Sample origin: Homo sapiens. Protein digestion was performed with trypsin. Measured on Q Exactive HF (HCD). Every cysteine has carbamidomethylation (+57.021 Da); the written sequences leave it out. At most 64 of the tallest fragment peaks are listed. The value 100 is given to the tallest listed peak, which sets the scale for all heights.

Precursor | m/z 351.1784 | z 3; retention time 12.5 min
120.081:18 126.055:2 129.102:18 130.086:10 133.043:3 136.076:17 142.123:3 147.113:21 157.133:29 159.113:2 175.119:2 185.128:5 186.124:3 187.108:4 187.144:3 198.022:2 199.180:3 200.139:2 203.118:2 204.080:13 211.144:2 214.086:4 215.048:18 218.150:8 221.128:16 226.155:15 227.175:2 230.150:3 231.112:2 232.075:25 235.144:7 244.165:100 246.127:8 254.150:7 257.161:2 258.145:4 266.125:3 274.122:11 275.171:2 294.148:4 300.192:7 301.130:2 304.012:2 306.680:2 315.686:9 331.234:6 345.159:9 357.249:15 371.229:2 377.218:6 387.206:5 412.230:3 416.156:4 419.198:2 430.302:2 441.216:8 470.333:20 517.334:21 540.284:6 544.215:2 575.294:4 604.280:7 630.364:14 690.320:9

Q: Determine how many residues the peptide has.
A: It contains 8 residues.

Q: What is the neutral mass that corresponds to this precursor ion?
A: First m/z − 1.00728, then × 3: 1050.513 Da.

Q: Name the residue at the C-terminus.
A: Lysine (K).

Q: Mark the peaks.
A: {"147.113": "y1", "275.171": "y2", "412.230": "y3", "575.294": "y4", "690.320": "y5", "419.198": "y6++", "129.102": "y1-H2O", "130.086": "y1-NH3", "257.161": "y2-H2O", "258.145": "y2-NH3", "187.144": "a2", "120.081": "imm. F", "136.076": "imm. Y"}

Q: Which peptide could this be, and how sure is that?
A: LTFDYHQK - almost certain, 99%

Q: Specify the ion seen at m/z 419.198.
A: At m/z 419.198 the ion is y6++, which denotes the last 6 residues (FDYHQK), charge 2+.

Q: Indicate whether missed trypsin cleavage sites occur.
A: No missed sites.